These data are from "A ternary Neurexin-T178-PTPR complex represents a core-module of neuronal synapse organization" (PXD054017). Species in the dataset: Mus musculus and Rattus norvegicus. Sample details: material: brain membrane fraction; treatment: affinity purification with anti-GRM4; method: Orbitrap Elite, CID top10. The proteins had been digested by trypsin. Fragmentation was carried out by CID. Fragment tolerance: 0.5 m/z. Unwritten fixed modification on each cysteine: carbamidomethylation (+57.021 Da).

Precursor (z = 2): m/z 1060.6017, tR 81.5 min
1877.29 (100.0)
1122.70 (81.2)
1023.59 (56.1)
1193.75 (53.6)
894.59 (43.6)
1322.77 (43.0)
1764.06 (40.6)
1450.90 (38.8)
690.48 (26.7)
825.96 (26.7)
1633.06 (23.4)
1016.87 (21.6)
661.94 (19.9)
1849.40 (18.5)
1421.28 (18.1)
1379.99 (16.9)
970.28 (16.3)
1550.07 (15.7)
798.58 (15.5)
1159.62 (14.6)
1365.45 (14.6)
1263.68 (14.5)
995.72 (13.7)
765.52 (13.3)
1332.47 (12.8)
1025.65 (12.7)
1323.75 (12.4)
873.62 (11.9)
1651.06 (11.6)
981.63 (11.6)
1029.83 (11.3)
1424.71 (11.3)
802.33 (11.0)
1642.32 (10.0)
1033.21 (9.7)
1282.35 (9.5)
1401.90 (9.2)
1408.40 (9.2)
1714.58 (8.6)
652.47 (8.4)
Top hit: (+27.99)-SAPVLRLEEVAEGAVTILPK
Certainty: very low
Alternatives: S(+27.99)APVLRLEEVAEGAVTILPK - very low
The fragments leave the site open.
Observed mass: 2119.189 Da
Interpreted peaks under the best match: 652.47: b6; 661.94: b12^2; 690.48: b13^2; 765.52: b7; 798.58: y8; 894.59: b8; 981.63: y10-NH3; 995.72: a9; 1023.59: b9; 1122.70: b10; 1193.75: b11; 1322.77: b12; 1323.75: b12+i; 1450.90: b14; 1651.06: b16; 1764.06: b17; 1877.29: b18